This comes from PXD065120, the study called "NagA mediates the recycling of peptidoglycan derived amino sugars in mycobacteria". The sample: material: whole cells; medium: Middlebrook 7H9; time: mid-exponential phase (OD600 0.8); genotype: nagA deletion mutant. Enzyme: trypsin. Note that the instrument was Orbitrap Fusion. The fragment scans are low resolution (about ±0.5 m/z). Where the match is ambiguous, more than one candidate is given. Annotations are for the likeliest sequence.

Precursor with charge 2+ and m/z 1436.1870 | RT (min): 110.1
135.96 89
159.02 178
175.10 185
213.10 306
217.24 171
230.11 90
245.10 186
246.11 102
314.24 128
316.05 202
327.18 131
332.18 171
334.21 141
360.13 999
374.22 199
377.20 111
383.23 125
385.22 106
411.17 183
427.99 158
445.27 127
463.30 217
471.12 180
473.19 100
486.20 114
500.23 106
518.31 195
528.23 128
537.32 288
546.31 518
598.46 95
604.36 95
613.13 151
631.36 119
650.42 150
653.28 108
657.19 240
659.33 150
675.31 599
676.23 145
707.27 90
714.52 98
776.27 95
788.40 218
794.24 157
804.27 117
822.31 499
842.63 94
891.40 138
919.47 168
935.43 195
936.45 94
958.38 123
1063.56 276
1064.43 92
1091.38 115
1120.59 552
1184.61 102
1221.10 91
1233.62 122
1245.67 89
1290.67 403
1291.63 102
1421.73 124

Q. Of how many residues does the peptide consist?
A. It contains 25 residues.

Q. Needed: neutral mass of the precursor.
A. Applying (m/z − 1.00728) × 2 yields 2870.359 Da.

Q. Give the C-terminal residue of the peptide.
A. Residue: arginine (R).

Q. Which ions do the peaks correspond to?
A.
y1 +R: 175.10
y3 +QA: 374.22
y4 +Y: 537.32
y5 +I: 650.42
y9: 1063.56
y10 +G: 1120.59
y11 +L: 1233.62
y12 +G: 1290.67
y13 +M: 1421.73
b2 +LM: 245.10
b5 +PDF: 604.36
b7 +WE: 919.47
a2: 217.24
a3: 314.24
a7: 891.40
Y immonium: 135.96
W immonium: 159.02
y9 iso1: 1064.43
y12 iso1: 1291.63

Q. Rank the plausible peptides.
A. LMPDFWEFPTVSMGLGPMNAIYQAR
ID confidence: 0.98

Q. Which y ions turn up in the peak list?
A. y1, y3, y4, y5, y9, y10, y11, y12 and y13.

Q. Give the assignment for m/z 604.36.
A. The signal at m/z 604.36 is annotated b5: the first 5 residues (LMPDF), charge 1+.